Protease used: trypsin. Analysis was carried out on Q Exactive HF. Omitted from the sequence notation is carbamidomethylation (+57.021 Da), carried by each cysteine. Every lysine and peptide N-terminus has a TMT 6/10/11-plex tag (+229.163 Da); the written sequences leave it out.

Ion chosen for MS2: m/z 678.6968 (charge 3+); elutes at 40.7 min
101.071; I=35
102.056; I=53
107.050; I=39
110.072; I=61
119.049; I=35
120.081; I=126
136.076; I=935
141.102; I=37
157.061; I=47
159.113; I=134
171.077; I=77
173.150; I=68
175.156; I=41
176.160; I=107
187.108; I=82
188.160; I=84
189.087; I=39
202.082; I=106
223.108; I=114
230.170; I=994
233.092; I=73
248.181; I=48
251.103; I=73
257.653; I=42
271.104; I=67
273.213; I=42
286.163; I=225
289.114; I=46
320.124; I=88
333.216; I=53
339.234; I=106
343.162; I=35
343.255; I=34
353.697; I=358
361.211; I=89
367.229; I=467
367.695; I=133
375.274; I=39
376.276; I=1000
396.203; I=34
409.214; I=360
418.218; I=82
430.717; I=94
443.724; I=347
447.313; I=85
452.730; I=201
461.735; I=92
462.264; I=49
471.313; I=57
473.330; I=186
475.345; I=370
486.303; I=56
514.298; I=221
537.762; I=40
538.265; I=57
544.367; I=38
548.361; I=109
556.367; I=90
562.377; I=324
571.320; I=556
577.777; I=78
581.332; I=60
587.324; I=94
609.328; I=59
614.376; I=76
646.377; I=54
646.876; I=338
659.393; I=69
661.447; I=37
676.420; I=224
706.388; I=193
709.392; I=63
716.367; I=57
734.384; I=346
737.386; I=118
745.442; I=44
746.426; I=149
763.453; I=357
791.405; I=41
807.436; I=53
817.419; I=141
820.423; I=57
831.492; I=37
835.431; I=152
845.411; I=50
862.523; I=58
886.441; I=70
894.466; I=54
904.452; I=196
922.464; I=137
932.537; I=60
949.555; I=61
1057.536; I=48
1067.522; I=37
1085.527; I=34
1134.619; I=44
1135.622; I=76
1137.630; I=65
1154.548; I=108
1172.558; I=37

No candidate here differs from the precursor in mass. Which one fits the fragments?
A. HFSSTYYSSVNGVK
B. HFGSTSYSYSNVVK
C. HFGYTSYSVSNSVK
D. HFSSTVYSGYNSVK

HFGYTSYSVSNSVK, listed as C.

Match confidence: 0.99
Fragment matches: 376.276 y1+ +K, 475.345 y2+ +V, 562.377 y3+ +S, 676.420 y4+ +N, 763.453 y5+ +S, 862.523 y6+ +V, 949.555 y7+ +S, 367.229 b1+ +H, 514.298 b2+ +F, 257.653 b2++, 571.320 b3+ +G, 286.163 b3++, 734.384 b4+ +Y, 367.695 b4++, 835.431 b5+ +T, 418.218 b5++, 922.464 b6+ +S, 461.735 b6++, 1085.527 b7+ +Y, 1172.558 b8+ +S, 544.367 y3-H2O+, 659.393 y4-NH3+, 745.442 y5-H2O+, 746.426 y5-NH3+, 716.367 b4-H2O+, 817.419 b5-H2O+, 409.214 b5-H2O++, 904.452 b6-H2O+, 452.730 b6-H2O++, 1067.522 b7-H2O+, 1154.548 b8-H2O+, 577.777 b8-H2O++, 339.234 a1+, 486.303 a2+, 706.388 a4+, 807.436 a5+, 894.466 a6+, 1057.536 a7+, 159.113 internal SV-CO, 171.077 internal TS-H2O, 187.108 internal SV, 189.087 internal TS, 202.082 internal SN, 223.108 internal SY-CO, 233.092 internal SY-H2O, 251.103 internal SY, 271.104 internal SNS-H2O, 289.114 internal SNS, 110.072 Imm-H, 120.081 Imm-F, 136.076 Imm-Y, 230.170 cleaved tag